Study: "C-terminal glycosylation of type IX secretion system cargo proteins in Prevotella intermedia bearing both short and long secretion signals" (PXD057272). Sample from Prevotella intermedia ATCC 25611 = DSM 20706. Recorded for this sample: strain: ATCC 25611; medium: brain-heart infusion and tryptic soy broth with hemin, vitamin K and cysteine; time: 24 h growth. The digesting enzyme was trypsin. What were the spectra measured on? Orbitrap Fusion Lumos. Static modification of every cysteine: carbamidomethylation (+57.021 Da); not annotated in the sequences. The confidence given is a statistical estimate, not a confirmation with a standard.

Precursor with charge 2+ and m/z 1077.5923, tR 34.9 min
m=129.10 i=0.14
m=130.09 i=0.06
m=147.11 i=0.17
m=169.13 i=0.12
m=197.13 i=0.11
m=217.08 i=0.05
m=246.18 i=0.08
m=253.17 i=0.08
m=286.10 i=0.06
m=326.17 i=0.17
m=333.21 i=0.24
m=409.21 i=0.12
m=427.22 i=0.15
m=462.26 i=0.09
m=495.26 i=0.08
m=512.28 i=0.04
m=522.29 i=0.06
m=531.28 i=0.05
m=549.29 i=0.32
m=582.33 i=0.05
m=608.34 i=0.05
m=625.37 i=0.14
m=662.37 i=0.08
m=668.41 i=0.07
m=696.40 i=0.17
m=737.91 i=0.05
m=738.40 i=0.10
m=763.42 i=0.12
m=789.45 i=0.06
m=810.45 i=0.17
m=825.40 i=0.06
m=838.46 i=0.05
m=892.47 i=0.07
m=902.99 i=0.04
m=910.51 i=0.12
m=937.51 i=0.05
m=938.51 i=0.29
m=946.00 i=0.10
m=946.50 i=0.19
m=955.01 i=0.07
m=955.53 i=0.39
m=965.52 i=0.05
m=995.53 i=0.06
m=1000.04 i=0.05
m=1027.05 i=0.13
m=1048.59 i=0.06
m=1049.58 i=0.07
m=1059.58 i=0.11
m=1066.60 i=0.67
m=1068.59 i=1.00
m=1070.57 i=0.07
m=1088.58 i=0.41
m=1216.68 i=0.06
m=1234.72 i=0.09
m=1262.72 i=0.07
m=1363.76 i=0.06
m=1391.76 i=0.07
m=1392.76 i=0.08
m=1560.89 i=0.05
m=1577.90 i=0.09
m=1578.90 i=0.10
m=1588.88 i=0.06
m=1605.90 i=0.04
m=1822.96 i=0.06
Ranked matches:
1. [+42.0106]-LREALANQKPVETISESVK, medium, 80%
2. none of these, very low, 20%
Ions assigned:
  129.10 y1-H2O
  130.09 y1-NH3
  147.11 y1
  169.13 internal PV-CO
  197.13 internal PV
  217.08 internal SE
  246.18 y2
  326.17 internal PVE
  333.21 y3
  427.22 internal PVET
  462.26 y4
  495.26 b4-NH3
  512.28 b4
  531.28 y5-H2O
  549.29 y5
  582.33 b10++
  608.34 b5-NH3
  625.37 b5
  662.37 y6
  668.41 a6
  696.40 b6
  737.91 b13-H2O++
  763.42 y7
  810.45 b7
  892.47 y8
  910.51 a8
  938.51 b8
  946.00 b17-H2O++
  946.50 b17-H2O++ M+1
  955.01 b17++
  995.53 b18-H2O++
  1000.04 y18++
  1048.59 b9-H2O
  1049.58 b9-NH3
  1066.60 b9
  1068.59 prec-H2O++
  1070.57 y10-H2O
  1088.58 y10
  1216.68 y11
  1234.72 a11
  1262.72 b11
  1391.76 b12
  1392.76 b12 M+1
  1577.90 a14
  1578.90 a14 M+1
  1588.88 b14-NH3
  1605.90 b14